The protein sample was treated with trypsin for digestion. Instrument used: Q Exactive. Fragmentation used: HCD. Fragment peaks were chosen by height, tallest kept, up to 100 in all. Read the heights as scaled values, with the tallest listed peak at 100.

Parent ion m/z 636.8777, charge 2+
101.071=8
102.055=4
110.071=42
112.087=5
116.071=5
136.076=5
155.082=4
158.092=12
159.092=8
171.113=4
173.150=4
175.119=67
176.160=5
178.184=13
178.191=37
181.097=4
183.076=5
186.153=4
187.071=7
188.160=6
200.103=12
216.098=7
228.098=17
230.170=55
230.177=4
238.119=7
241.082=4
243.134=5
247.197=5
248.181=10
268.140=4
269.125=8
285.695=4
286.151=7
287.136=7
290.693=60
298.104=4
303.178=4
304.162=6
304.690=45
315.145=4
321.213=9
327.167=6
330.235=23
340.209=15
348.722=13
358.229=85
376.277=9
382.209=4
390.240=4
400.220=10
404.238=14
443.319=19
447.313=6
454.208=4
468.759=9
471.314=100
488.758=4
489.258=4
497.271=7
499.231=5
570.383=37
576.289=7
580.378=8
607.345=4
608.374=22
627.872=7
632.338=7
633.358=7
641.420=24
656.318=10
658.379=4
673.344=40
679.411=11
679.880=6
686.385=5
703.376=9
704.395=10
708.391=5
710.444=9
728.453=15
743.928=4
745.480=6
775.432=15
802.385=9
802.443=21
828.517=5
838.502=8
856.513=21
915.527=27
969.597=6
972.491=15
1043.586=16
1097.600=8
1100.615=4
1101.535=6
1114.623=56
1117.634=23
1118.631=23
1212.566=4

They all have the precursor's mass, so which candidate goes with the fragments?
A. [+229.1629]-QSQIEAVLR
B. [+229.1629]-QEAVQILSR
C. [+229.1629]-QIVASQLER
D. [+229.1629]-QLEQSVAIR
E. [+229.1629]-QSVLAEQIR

C
Matching the b and y ions to the spectrum gives 3 for A, 3 for B, 13 for C, 5 for D and 4 for E.

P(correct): 99%
Labelled peaks:
b2	471.31
b1	358.23
y1	175.12
tag ion	230.17
b3	570.38
y8	915.53
b4	641.42
a1	330.24
b6	856.51
y7	802.44
a2	443.32
b5	728.45
y1-NH3	158.09
y3-NH3	400.22
y6	703.38
b5-H2O	710.44
Imm-Q	101.07
b6-H2O	838.50
y2-H2O	286.15
y5	632.34
p-H2O++	627.87
y2-NH3	287.14
y2	304.16
b7	969.60
a6	828.52
Imm-R-NH3	112.09
Imm-E	102.06